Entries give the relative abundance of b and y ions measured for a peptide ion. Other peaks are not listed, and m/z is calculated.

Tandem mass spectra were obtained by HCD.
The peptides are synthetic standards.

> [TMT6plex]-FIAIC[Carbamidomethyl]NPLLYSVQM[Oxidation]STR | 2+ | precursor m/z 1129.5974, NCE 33
- 175.119 / 0.15 (y1)
- 276.167 / 0.05 (y2)
- 363.199 / 0.08 (y3)
- 377.239 / 0.81 (b1)
- 490.323 / 0.81 (b2)
- 510.234 / 0.03 (y4)
- 561.360 / 1.00 (b3)
- 638.293 / 0.06 (y5)
- 674.444 / 0.70 (b4)
- 737.361 / 0.04 (y6)
- 824.393 / 0.15 (y7)
- 834.474 / 0.37 (b5)
- 948.517 / 0.61 (b6)
- 987.456 / 0.12 (y8)
- 1100.541 / 0.09 (y9)
- 1158.654 / 0.19 (b8)
- 1271.738 / 0.18 (b9)
- 1310.677 / 0.21 (y11)
- 1424.720 / 0.11 (y12)
- 1434.802 / 0.09 (b10)
- 1584.751 / 0.12 (y13)
- 1697.835 / 0.05 (y14)
- 1768.872 / 0.06 (y15)

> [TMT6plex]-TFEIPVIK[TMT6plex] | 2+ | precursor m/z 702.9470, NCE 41
- 331.218 / 0.23 (b1)
- 376.276 / 0.41 (y1)
- 478.286 / 0.15 (b2)
- 489.360 / 0.23 (y2)
- 588.428 / 0.03 (y3)
- 607.329 / 1.00 (b3)
- 685.481 / 0.76 (y4)
- 720.413 / 0.34 (b4)
- 798.565 / 0.08 (y5)
- 817.466 / 0.04 (b5)
- 916.534 / 0.09 (b6)
- 927.608 / 0.04 (y6)
- 1029.618 / 0.02 (b7)
- 1074.676 / 0.04 (y7)

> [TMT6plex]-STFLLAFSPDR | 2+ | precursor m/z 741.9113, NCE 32
- 175.119 / 1.00 (y1)
- 290.146 / 0.01 (y2)
- 317.202 / 0.25 (b1)
- 387.199 / 0.14 (y3)
- 418.250 / 0.18 (b2)
- 474.231 / 0.14 (y4)
- 565.318 / 0.30 (b3)
- 621.299 / 0.12 (y5)
- 678.402 / 0.53 (b4)
- 692.336 / 0.29 (y6)
- 791.486 / 0.55 (b5)
- 805.420 / 0.26 (y7)
- 862.524 / 0.63 (b6)
- 918.504 / 0.18 (y8)
- 1009.592 / 0.34 (b7)
- 1065.573 / 0.19 (y9)
- 1096.624 / 0.34 (b8)
- 1166.620 / 0.26 (y10)
- 1308.704 / 0.38 (b10)

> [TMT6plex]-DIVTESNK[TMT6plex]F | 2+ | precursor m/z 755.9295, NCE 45
- 345.197 / 1.00 (b1)
- 458.281 / 0.33 (b2)
- 523.344 / 0.06 (y2)
- 557.350 / 0.17 (b3)
- 637.387 / 0.03 (y3)
- 658.397 / 0.06 (b4)
- 724.419 / 0.05 (y4)
- 787.440 / 0.05 (b5)
- 853.462 / 0.02 (y5)
- 874.472 / 0.02 (b6)
- 954.509 / 0.03 (y6)
- 988.515 / 0.01 (b7)
- 1053.578 / 0.01 (y7)

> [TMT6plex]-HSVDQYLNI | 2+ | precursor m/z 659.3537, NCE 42
- 132.102 / 0.04 (y1)
- 246.145 / 0.12 (y2)
- 334.682 / 0.52 (b4^2)
- 367.229 / 0.32 (b1)
- 398.711 / 0.46 (b5^2)
- 454.261 / 0.38 (b2)
- 480.243 / 0.06 (b6^2)
- 553.330 / 0.23 (b3)
- 668.357 / 1.00 (b4)
- 796.415 / 0.72 (b5)
- 959.478 / 0.14 (b6)
- 1072.562 / 0.01 (b7)

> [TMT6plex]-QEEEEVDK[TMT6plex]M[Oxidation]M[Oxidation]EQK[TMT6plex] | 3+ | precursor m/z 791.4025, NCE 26
- 358.229 / 0.09 (b1)
- 376.276 / 0.08 (y1)
- 487.271 / 0.09 (b2)
- 504.334 / 0.16 (y2)
- 616.314 / 0.09 (b3)
- 633.377 / 0.06 (y3)
- 642.856 / 1.00 (y6^2)
- 700.370 / 0.12 (y7^2)
- 723.380 / 0.11 (b8^2)
- 745.357 / 0.09 (b4)
- 749.904 / 0.12 (y8^2)
- 780.412 / 0.07 (y4)
- 796.898 / 0.13 (b9^2)
- 814.425 / 0.13 (y9^2)
- 870.415 / 0.05 (b10^2)
- 874.399 / 0.11 (b5)
- 878.947 / 0.12 (y10^2)
- 927.448 / 0.05 (y5)
- 934.937 / 0.15 (b11^2)
- 943.468 / 0.14 (y11^2)
- 973.468 / 0.05 (b6)
- 998.966 / 0.11 (b12^2)
- 1007.989 / 0.13 (y12^2)
- 1088.495 / 0.66 (b7)

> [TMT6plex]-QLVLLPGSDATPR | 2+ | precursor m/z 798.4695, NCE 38
- 175.119 / 0.12 (y1)
- 272.172 / 0.23 (y2)
- 358.229 / 1.00 (b1)
- 373.219 / 0.05 (y3)
- 400.698 / 0.01 (y8^2)
- 444.257 / 0.86 (y4)
- 471.313 / 0.74 (b2)
- 559.283 / 0.03 (y5)
- 570.381 / 0.79 (b3)
- 646.315 / 0.02 (y6)
- 683.465 / 0.73 (b4)
- 703.337 / 0.03 (y7)
- 796.549 / 0.53 (b5)
- 800.390 / 0.53 (y8)
- 913.474 / 0.16 (y9)
- 1026.558 / 0.22 (y10)
- 1125.626 / 0.16 (y11)
- 1152.683 / 0.05 (b9)
- 1238.710 / 0.14 (y12)
- 1324.767 / 0.01 (b11)